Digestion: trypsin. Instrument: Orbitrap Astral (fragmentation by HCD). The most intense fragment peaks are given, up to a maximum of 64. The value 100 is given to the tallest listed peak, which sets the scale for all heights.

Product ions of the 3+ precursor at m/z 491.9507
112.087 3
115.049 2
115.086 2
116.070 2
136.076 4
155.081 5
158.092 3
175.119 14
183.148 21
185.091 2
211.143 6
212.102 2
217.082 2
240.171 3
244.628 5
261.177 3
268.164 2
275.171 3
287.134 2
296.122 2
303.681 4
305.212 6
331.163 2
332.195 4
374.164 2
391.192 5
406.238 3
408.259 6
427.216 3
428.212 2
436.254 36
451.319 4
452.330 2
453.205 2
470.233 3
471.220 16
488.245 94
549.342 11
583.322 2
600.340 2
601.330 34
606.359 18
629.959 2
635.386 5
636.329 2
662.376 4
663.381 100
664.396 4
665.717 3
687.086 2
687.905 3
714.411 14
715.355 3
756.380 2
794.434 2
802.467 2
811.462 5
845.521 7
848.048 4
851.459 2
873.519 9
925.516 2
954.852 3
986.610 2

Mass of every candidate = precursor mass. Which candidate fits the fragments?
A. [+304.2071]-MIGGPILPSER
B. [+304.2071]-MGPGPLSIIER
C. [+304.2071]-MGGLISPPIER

A
Count of matched b and y ions: 15 for A, 2 for B and 5 for C.

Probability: 99%
Fragment assignments:
663.38  b4
488.25  y4
436.25  b1
601.33  y5
183.15  int. PI-CO
606.36  b3
471.22  y4-NH3
175.12  y1
714.41  y6
549.34  b2
873.52  b6
845.52  a6
211.14  int. PI
408.26  a1
305.21  intact tag
244.63  y4^2
391.19  y3
155.08  int. GP
635.39  a4
811.46  y7
470.23  y4-H2O
427.22  int. LPSE
406.24  y7^2
158.09  y1-NH3
112.09  imm(R-NH3)
925.52  y9
217.08  int. SE
185.09  int. PS
268.16  int. GPI
374.16  y3-NH3
287.13  y2-NH3
851.46  y8-NH3
986.61  b7
115.05  int. GG
794.43  y7-NH3
583.32  y5-H2O
212.10  int. GGP